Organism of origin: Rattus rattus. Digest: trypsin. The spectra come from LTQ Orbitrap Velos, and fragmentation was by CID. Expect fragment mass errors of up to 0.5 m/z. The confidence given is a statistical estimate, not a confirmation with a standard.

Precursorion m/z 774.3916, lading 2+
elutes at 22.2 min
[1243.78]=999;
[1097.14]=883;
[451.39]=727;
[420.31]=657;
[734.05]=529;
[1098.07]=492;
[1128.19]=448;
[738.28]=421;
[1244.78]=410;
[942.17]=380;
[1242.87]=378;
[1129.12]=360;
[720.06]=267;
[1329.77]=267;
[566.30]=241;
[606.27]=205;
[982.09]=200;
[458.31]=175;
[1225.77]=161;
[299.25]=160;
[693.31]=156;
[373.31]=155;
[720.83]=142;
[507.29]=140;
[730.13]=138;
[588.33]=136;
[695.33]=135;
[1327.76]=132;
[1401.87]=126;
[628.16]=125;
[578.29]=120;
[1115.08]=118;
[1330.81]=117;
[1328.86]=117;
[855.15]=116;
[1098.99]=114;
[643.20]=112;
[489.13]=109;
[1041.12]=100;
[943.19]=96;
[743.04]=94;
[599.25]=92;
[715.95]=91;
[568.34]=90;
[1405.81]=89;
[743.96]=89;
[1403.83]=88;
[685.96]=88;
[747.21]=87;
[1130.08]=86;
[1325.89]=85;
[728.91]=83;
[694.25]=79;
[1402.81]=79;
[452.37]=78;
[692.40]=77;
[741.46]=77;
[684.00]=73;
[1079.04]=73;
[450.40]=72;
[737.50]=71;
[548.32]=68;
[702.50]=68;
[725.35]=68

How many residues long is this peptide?
Residues: 8.

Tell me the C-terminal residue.
That is lysine (K).

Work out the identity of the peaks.
m/z 451.39: y1+ +K(+304.21)
m/z 566.30: y2+ +D
m/z 695.33: y3+ +E
m/z 855.15: y4+ +C(+57.02)
m/z 942.17: y5+ +S
m/z 1128.19: y7+ +SV
m/z 420.31: b1+ +(+304.21)-D
m/z 507.29: b2+ +S
m/z 606.27: b3+ +V
m/z 693.31: b4+ +S
m/z 548.32: y2-H2O+
m/z 489.13: b2-H2O+
m/z 588.33: b3-H2O+
m/z 578.29: a3+
m/z 452.37: y1+ isotope
m/z 694.25: b4+ isotope
m/z 943.19: y5+ isotope
m/z 1129.12: y7+ isotope

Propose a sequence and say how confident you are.
(+304.21)-DSVSC(+57.02)EDK(+304.21)
Chance of being right: 99%